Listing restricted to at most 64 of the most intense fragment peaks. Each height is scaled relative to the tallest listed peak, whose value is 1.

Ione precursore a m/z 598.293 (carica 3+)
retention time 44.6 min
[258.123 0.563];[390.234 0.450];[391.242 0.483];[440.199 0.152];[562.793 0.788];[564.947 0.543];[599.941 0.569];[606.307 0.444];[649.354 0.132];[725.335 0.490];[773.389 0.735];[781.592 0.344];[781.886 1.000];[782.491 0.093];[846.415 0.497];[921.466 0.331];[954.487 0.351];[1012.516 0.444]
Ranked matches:
1) TEQFYLGGKYN(+0.98)TVSGK [likely, 75%]
2) anything else [unlikely, 25%]
Neutral mass: 1791.857 Da
Peak assignments: y_4 = 390.23 | y_6 = 606.31 | y_9 = 954.49 | y_14^2 = 781.89 | y_15^2 = 846.42

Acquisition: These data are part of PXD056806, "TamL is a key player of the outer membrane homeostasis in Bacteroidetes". Derived from Flavobacterium johnsoniae. Recorded for this sample: medium: CYE medium. The proteins underwent trypsin digestion. Measured on timsTOF Pro.